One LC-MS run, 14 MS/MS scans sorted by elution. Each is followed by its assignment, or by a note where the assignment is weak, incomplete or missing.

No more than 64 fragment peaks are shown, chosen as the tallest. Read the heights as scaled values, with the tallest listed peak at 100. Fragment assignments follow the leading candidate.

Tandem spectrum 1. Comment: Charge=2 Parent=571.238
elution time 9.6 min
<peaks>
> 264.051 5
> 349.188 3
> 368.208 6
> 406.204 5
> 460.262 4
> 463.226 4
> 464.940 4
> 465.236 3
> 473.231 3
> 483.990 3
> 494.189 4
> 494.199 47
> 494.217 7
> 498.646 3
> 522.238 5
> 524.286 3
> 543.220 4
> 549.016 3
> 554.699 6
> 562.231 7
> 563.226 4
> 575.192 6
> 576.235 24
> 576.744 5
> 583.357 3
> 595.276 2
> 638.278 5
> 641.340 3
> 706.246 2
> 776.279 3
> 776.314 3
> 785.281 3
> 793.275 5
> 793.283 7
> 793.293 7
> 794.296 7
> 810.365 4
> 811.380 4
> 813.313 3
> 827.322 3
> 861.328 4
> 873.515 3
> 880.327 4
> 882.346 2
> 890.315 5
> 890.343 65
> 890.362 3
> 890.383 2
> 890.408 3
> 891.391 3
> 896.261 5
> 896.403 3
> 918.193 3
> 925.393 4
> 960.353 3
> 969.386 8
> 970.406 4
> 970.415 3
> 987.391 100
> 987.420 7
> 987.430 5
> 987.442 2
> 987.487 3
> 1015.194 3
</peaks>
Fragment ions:
mz,ion
987.39,y9
890.34,y8
494.20,y9(2+)
969.39,y9-18
793.28,y7
562.23,precursor-18(2+)
793.29,b8
406.20,y4
463.23,y5
880.33,b9
349.19,b4
706.25,y6
Match: GPPPSY[+79.9663]GGSSR (0.99)
Explained intensity: 54%

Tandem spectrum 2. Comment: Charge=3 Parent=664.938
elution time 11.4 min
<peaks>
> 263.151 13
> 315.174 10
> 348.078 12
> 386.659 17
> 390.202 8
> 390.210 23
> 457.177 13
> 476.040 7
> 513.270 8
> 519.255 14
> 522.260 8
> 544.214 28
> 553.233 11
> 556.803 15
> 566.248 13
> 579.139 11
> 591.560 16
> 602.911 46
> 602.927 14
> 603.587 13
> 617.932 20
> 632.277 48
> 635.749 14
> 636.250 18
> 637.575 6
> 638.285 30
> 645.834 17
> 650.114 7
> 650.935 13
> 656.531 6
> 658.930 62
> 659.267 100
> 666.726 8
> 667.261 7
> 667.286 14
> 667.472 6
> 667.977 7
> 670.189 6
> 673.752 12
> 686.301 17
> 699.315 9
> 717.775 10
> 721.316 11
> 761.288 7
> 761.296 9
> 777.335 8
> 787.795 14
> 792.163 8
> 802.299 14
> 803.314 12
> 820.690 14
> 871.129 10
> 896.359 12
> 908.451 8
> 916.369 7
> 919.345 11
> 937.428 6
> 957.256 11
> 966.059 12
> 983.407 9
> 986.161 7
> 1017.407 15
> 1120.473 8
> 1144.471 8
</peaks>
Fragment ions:
mz,ion
659.27,precursor-17(3+)
658.93,precursor-18(3+)
632.28,precursor-98(3+)
602.91,y13(3+)
544.21,b8(2+)
390.21,y3
1017.41,y8-18
519.26,y4
802.30,b12(2+)
315.17,a3
717.78,y10(2+)
761.30,y11(2+)
777.34,y6
Match: ADRESRY[+79.9663]EEEEEQSR (0.90)
Explained intensity: 40%; Protein match: FACT complex subunit SPT16 (SUPT16H, Q9Y5B9)

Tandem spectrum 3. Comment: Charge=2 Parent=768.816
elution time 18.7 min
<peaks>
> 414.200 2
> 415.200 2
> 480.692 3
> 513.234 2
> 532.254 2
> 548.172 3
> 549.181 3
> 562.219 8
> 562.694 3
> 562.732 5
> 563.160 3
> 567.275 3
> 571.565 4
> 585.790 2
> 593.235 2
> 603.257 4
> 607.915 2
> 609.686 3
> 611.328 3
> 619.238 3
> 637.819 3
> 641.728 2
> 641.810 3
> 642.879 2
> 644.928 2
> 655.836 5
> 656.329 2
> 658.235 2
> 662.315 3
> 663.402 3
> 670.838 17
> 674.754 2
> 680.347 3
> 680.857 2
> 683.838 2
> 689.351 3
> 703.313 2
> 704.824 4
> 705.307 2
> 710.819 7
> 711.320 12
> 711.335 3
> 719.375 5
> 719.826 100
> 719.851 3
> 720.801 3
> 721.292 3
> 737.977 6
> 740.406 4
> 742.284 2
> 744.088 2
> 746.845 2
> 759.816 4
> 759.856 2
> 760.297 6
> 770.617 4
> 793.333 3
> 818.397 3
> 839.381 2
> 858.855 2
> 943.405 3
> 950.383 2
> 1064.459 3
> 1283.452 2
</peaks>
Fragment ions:
mz,ion
719.83,precursor-98(2+)
562.22,y9(2+)
760.30,precursor-17(2+)
759.82,precursor-18(2+)
740.41,b7
567.28,b6-17
532.25,y5-98
513.23,y9-98(2+)
674.75,y11-18(2+)
414.20,b4
Match: GLQDGLRS[+79.9663]S[+79.9663]SNSR (0.25); alternatively GLQDGLRS[+79.9663]SSNS[+79.9663]R (0.25); alternatively GLQDGLRS[+79.9663]SS[+79.9663]NSR (0.20); alternatively GLQDGLRSS[+79.9663]S[+79.9663]NSR (0.05); alternatively another sequence or form (0.25)

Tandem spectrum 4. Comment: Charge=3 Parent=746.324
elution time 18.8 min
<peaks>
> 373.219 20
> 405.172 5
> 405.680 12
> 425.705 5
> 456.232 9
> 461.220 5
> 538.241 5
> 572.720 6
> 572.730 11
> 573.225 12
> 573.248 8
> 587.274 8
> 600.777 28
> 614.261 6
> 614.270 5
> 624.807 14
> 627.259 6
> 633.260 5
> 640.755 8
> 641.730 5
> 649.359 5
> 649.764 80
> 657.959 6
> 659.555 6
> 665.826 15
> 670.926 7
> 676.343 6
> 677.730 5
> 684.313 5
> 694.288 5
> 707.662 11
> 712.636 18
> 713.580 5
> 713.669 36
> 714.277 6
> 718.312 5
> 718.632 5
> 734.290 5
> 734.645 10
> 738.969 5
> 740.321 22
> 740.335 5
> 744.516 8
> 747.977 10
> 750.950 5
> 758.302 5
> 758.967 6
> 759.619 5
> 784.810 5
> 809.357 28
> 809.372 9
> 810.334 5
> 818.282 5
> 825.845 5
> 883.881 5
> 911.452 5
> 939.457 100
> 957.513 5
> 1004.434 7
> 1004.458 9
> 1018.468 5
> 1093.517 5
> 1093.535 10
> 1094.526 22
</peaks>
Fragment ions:
mz,ion
939.46,b9
649.76,y12(2+)
713.67,precursor-98(3+)
809.36,y7
600.78,y12-98(2+)
740.32,precursor-18(3+)
373.22,y3
665.83,b14-98(2+)
572.73,y10(2+)
1093.54,b11
587.27,b5
640.76,y12-18(2+)
825.85,y16(2+)
461.22,b9-18(2+)
425.71,b8-18(2+)
883.88,b18-98(2+)
694.29,y6-18
Match: TEEARPSPAPGPGT[+79.9663]PTGT[+79.9663]PTR (0.80); alternatively TEEARPSPAPGPGT[+79.9663]PT[+79.9663]GTPTR (0.10)
Protein match: TBC1 domain family member 10B (TBC1D10B, Q4KMP7)

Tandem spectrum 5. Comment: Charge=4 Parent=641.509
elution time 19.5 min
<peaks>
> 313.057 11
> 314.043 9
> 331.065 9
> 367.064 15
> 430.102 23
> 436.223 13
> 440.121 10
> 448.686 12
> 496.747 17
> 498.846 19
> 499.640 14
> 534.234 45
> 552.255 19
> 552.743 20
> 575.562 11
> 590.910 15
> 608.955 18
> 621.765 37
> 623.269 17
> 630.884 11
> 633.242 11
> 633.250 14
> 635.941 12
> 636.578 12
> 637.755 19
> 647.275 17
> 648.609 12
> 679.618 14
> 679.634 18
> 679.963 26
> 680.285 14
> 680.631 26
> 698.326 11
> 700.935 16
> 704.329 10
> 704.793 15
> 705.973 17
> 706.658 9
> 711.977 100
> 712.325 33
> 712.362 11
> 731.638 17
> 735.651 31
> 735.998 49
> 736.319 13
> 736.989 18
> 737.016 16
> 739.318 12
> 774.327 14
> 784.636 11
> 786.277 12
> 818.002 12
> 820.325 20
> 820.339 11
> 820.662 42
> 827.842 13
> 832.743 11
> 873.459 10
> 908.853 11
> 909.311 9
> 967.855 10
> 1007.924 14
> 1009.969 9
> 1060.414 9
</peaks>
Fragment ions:
mz,ion
711.98,y17(3+)
534.23,y17(4+)
735.65,y18(3+)
430.10,b3
647.28,y15(3+)
704.79,y11(2+)
679.62,y16(3+)
436.22,y4
331.07,a2
Match: DY[+79.9663]APPPRDYTYRDY[+79.9663]GHSSSR (0.55); alternatively DY[+79.9663]APPPRDYTY[+79.9663]RDYGHSSSR (0.20); alternatively DY[+79.9663]APPPRDY[+79.9663]TYRDYGHSSSR (0.05); alternatively another sequence or form (0.20)

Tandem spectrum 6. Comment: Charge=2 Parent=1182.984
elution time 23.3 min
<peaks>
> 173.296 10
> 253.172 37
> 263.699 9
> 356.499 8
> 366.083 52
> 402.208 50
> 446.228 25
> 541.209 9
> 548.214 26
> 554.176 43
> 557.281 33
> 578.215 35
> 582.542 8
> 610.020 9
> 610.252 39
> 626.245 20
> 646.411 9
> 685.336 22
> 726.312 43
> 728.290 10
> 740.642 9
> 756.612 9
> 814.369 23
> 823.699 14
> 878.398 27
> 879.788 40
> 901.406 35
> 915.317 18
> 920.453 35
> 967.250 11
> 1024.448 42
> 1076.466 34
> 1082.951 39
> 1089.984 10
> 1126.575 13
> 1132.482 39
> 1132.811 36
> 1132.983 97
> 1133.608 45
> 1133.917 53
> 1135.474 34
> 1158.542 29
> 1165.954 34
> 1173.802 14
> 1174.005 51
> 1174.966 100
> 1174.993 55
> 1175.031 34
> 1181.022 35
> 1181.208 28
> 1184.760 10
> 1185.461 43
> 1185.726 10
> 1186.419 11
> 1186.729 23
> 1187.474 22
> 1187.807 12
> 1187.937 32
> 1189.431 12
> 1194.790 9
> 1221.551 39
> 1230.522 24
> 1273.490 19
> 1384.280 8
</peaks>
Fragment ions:
mz,ion
1174.01,precursor-18(2+)
1221.55,y11
920.45,y8
901.41,b8
557.28,b5
814.37,b7
685.34,b6
1273.49,b10
Match: NSIQNQESY[+79.9663]EDGPC[+57.0215]TITSNK (0.90)
Explained intensity: 14%; Protein match: Trafficking protein particle complex subunit 8 (TRAPPC8, Q9Y2L5)

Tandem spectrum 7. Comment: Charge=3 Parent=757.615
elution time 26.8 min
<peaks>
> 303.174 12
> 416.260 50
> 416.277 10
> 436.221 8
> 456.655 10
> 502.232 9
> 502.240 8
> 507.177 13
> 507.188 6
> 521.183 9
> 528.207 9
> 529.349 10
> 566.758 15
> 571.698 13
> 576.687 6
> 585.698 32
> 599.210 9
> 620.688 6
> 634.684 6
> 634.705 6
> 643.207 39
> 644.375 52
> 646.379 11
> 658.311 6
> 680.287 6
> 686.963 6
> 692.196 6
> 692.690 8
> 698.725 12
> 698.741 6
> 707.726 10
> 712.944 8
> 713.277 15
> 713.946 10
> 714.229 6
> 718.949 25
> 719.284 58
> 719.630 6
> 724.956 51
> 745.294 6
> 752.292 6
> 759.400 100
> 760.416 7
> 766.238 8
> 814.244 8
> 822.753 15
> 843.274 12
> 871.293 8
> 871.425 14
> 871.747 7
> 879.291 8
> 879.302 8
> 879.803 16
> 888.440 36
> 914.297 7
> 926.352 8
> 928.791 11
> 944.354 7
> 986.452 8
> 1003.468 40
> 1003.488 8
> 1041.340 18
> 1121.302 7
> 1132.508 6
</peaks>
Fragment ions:
mz,ion
759.40,y6
644.38,y5
724.96,precursor-98(3+)
416.26,y3
1003.47,y8
643.21,b11-98(2+)
888.44,y7
585.70,b10-98(2+)
1041.34,b9-98
879.80,b15-98(2+) isotope
822.75,b14-98(2+)
566.76,y9(2+)
871.43,y7-17
843.27,b7
303.17,y2
529.35,y4
707.73,b12-98(2+)
456.66,b8-98(2+)
599.21,b5
502.24,y8(2+)
814.24,b13(2+)
879.30,b15-98(2+)
986.45,y8-17
1121.30,b9-18
871.75,b14(2+)
745.29,b7-98
634.68,b10(2+)
692.20,b11(2+)
714.23,b6
1132.51,y9
Match: KTS[+79.9663]SDDES[+79.9663]EEDEDDLLQR (0.45); alternatively KTSS[+79.9663]DDES[+79.9663]EEDEDDLLQR (0.35); alternatively KT[+79.9663]SSDDES[+79.9663]EEDEDDLLQR (0.20)
Protein match: U3 small nucleolar RNA-associated protein 18 homolog (UTP18, Q9Y5J1)

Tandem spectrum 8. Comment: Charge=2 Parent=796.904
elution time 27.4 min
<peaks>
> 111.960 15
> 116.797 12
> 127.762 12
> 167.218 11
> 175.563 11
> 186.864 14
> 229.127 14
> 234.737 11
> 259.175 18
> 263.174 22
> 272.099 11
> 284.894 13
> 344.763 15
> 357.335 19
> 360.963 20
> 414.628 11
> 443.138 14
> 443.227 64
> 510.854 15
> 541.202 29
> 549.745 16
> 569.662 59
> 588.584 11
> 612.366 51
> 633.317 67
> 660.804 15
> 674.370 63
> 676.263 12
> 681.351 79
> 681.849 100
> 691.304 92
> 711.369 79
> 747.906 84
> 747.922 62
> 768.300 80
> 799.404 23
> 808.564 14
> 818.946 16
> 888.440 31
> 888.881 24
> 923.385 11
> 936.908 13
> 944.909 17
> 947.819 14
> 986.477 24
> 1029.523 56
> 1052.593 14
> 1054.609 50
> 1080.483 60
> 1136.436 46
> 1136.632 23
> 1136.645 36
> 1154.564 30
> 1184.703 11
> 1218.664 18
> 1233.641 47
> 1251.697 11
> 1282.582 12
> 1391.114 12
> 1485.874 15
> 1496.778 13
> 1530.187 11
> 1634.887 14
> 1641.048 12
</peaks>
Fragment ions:
mz,ion
681.85,y12(2+) isotope
747.91,precursor-98(2+)
681.35,y12(2+)
443.23,b5-98
1080.48,b10
612.37,y6
541.20,b5
1052.59,y10
Match: SSGKT[+79.9663]PETLVPTAPK (0.55); alternatively S[+79.9663]SGKTPETLVPTAPK (0.30); alternatively SS[+79.9663]GKTPETLVPTAPK (0.05)
Protein match: Mediator of DNA damage checkpoint protein 1 (MDC1, Q14676)

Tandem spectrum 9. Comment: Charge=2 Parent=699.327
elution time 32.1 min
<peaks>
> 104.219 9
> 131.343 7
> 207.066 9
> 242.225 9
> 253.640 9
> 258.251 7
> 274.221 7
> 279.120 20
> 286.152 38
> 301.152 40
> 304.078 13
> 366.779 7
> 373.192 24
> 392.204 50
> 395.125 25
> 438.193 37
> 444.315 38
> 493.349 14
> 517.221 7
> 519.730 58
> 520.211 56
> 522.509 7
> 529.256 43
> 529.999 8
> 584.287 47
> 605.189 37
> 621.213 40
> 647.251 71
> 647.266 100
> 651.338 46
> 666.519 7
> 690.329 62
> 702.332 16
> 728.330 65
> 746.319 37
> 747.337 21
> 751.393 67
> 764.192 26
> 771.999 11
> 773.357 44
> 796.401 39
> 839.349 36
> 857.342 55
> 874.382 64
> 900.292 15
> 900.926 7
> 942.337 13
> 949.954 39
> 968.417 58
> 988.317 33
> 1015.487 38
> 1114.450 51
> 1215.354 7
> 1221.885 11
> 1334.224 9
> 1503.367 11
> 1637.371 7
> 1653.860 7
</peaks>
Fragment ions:
mz,ion
647.25,y4
751.39,b7
874.38,y6
690.33,precursor-18(2+)
857.34,y6-17
286.15,y2-17
746.32,y5
Match: [-17.0265]-QLVAEQVTY[+79.9663]QR (0.85); alternatively another sequence or form (0.15)
Explained intensity: 23%; Protein match: DNA replication licensing factor MCM2 (MCM2, P49736)

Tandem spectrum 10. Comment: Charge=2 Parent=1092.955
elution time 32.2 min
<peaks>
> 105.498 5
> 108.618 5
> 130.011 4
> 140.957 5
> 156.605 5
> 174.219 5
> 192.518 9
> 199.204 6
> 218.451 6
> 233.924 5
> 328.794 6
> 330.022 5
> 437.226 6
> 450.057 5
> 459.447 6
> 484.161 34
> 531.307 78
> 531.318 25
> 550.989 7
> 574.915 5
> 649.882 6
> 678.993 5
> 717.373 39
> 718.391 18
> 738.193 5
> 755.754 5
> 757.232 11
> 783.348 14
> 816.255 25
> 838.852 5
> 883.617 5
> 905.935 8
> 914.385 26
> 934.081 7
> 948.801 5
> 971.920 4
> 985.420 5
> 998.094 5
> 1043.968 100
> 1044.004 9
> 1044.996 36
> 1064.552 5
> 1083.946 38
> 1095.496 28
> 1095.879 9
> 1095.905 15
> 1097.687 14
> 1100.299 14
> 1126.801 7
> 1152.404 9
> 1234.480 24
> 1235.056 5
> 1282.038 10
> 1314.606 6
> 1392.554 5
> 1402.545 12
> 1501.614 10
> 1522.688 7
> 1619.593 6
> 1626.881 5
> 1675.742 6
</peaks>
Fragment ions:
mz,ion
1043.97,precursor-98(2+)
717.37,y7
1083.95,precursor-18(2+)
484.16,b4
914.39,b8
531.32,y5
783.35,b7
1402.55,y13
1501.61,y14
Match: KGS[+79.9663]MISVMSS[+79.9663]EGNADTPVSK (0.50); alternatively KGS[+79.9663]MISVMS[+79.9663]SEGNADTPVSK (0.30); alternatively another sequence or form (0.20)

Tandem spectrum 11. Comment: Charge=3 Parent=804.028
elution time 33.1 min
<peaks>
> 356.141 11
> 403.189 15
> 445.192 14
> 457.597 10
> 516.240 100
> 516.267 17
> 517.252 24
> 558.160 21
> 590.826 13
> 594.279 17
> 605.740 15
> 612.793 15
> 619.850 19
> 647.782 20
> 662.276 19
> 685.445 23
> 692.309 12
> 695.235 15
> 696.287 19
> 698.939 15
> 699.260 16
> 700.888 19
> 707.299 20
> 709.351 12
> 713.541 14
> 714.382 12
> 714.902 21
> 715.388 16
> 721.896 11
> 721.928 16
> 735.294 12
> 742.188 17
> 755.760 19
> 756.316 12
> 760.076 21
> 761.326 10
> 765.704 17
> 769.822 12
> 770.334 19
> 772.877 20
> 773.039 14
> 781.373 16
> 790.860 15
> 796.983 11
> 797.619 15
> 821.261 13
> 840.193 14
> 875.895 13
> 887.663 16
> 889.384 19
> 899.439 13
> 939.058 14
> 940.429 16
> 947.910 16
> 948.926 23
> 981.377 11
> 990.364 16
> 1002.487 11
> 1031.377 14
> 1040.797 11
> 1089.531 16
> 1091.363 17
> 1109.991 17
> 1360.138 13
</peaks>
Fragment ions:
mz,ion
516.24,y4
696.29,b13-18(2+)
889.38,b17-18(2+)
1109.99,b21-17(2+)
947.91,b18(2+)
612.79,b12-98(2+)
714.38,y6
769.82,b14(2+)
Match: S[+79.9663]RQPSGAGLC[+57.0215]DISEGTVVPEDR (0.30); alternatively SRQPS[+79.9663]GAGLC[+57.0215]DISEGTVVPEDR (0.15); alternatively SRQPSGAGLC[+57.0215]DIS[+79.9663]EGTVVPEDR (0.10); alternatively another sequence or form (0.45)

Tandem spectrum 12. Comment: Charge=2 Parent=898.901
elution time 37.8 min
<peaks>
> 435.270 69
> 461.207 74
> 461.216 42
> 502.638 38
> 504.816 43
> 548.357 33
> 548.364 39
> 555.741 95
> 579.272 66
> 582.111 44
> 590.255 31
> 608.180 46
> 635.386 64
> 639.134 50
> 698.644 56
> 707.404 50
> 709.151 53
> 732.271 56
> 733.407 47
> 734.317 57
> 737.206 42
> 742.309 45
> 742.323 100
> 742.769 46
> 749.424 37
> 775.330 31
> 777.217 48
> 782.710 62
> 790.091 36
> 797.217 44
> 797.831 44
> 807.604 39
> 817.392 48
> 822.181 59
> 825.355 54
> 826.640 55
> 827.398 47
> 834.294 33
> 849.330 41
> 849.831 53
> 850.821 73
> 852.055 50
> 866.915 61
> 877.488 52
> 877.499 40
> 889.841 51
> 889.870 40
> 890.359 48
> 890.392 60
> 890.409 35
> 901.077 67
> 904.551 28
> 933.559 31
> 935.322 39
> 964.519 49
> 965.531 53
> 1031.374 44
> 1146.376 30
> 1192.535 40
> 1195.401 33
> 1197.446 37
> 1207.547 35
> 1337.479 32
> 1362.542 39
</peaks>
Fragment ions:
mz,ion
742.32,y12(2+)
461.21,b4
435.27,y3
635.39,y5
890.39,precursor-17(2+)
877.49,y8
964.52,y9
797.83,y13-18(2+)
1362.54,b12
749.42,y6
1207.55,y10
548.36,y4
590.26,b5
Match: IAEM[+15.9949]EY[+79.9663]SGANSIFLR (0.95)
Explained intensity: 22%; Protein match: Bystin (BYSL, Q13895)

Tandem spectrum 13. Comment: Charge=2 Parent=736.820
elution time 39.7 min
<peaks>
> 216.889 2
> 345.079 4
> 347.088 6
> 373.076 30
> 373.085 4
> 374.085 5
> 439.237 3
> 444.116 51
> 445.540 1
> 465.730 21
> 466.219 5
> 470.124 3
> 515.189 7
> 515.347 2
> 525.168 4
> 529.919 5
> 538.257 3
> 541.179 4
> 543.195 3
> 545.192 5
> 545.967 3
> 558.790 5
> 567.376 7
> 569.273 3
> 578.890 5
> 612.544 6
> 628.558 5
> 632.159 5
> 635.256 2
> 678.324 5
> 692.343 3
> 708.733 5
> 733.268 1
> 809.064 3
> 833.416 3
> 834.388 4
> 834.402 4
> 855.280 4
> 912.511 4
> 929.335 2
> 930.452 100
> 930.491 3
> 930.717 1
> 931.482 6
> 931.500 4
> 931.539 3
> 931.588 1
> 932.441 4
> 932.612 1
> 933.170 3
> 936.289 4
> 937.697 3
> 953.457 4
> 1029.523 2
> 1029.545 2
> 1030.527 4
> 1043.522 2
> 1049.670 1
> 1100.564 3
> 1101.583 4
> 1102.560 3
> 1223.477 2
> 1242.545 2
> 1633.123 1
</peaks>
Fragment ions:
mz,ion
930.45,y8
444.12,b3
373.08,b2
465.73,y8(2+)
515.19,a4
345.08,a2
525.17,b4-18
439.24,internal PPMI
833.42,y7
1100.56,y10
543.20,b4
1029.52,y9
1223.48,b10-18
Match: Y[+79.9663]EAVPPMIEMGR (0.90)
Explained intensity: 57%; Protein match: Very large A-kinase anchor protein (CRYBG3, Q68DQ2)

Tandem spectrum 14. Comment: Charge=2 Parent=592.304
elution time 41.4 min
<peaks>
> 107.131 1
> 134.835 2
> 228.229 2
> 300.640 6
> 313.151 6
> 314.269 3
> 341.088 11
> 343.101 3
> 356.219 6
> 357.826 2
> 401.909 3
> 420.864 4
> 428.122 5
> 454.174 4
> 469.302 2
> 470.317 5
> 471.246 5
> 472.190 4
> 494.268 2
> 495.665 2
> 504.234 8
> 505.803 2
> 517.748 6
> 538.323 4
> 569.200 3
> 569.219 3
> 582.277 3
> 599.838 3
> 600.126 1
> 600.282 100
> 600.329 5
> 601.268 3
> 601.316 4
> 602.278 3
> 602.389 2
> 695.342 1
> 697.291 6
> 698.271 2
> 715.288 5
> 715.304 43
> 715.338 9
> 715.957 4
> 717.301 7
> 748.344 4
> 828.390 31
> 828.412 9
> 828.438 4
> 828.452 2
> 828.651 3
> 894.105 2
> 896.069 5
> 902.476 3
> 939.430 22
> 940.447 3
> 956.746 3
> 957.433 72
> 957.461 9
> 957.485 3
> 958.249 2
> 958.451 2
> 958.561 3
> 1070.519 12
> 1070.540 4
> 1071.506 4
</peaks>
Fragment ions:
mz,ion
600.28,y4
957.43,y7
715.30,y5
828.39,y6
939.43,y7-18
1070.52,y8
341.09,internal PY[+79.9663]
300.64,y4(2+)
697.29,y5-18
356.22,b3
471.25,internal LEID
454.17,internal PY[+79.9663]L
569.20,internal IDPY[+79.9663]
698.27,y5-17
469.30,b4
Match: LLEIDPY[+79.9663]LK (0.85); alternatively another sequence or form (0.15)
Explained intensity: 64%

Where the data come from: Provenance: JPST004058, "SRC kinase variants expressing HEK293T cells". Derived from Homo sapiens. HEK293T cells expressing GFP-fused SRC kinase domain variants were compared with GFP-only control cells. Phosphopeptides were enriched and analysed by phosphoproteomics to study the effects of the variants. Sample details: strain: HEK293T; material: cell lysate; extract: TiO2 phosphopeptide enrichment. The digestion used trypsin.